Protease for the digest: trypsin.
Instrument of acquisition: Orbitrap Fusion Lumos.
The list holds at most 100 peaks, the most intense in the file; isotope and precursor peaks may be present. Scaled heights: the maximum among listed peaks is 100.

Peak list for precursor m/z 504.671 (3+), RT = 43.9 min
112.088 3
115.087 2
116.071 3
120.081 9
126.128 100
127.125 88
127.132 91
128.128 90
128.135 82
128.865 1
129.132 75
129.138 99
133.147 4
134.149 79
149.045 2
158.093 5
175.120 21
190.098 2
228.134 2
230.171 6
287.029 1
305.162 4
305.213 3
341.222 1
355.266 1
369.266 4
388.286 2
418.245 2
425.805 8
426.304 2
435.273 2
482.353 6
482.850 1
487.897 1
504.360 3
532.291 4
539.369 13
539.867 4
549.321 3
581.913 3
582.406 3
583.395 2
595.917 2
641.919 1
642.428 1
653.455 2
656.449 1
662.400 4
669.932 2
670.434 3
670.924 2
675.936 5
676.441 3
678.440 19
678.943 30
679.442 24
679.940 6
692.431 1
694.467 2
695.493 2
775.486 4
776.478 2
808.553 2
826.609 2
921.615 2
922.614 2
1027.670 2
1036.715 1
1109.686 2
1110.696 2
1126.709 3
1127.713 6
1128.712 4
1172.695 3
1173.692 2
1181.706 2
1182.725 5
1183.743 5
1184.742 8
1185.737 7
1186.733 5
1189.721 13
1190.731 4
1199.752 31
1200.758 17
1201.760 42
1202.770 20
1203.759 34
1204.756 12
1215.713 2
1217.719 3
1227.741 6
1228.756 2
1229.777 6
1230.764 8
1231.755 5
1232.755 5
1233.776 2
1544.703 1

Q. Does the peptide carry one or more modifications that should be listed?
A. Yes, it bears a TMTpro tag on the N-terminus and a TMTpro tag on K1.

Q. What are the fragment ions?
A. immonium R-NH3 = 112.088, immonium F = 120.081, reporter = 126.128, reporter = 127.125, reporter = 127.132, reporter = 128.128, reporter = 128.135, reporter = 129.132, reporter = 129.138, reporter = 133.147, reporter = 134.149, y1-NH3 = 158.093, y1 = 175.120, y2-NH3 = 305.162, tag ion = 305.213, int. LIN = 341.222, b1++ = 369.266, y3-NH3 = 418.245, b2++ = 425.805, b2++ iso1 = 426.304, y3 = 435.273, b3++ = 482.353, b3++ iso1 = 482.850, y4-NH3 = 532.291, b4++ = 539.369, b4++ iso1 = 539.867, y4 = 549.321, b5++ = 595.917, y5 = 662.400, y6 = 775.486

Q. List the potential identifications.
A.
1. (+304.21)-K(+304.21)LINLFR (prob. 0.99)

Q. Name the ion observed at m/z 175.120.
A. The annotation at m/z 175.120 is y1, which stands for the last residue (R), charge 1+.

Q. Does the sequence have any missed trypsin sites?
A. 1 missed: after K1.

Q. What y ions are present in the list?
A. y1, y3, y4, y5 and y6.